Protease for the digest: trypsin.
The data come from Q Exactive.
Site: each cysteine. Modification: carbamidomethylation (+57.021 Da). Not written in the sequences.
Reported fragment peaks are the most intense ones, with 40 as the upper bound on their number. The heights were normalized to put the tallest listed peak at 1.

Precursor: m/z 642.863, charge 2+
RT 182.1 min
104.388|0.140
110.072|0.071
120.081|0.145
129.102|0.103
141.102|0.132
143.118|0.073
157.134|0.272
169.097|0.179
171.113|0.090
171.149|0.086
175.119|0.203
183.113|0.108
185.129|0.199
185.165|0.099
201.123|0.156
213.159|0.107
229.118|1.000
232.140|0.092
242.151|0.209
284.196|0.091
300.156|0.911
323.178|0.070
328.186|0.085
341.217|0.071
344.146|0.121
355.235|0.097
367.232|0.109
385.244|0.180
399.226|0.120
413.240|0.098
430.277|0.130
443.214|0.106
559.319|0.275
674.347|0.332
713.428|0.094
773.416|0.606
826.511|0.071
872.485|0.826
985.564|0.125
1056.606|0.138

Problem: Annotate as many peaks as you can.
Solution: 175.12: y1 +R, 232.14: y2 +G, 430.28: y4 +VV, 559.32: y5 +E, 674.35: y6 +D, 773.42: y7 +V, 872.49: y8 +V, 985.56: y9 +I, 1056.61: y10 +A, 229.12: b2 +LD, 300.16: b3 +A, 413.24: b4 +I, 201.12: a2, 385.24: a4, 157.13: internal AI-CO, 185.13: internal AI, 185.17: internal IV-CO, 213.16: internal IV, 284.20: internal AIV, 328.19: internal EVV, 344.15: internal VDE, 399.23: internal DAIV, 443.21: internal VVDE

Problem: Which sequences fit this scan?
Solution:
  LDAIVVDEVVGR (almost certain)

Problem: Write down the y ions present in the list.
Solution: y1, y2, y4, y5, y6, y7, y8, y9 and y10.

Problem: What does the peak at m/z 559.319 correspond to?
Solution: Assignment for m/z 559.319: y5, i.e. the last 5 residues (EVVGR), charge 1+.

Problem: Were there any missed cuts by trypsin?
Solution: None present.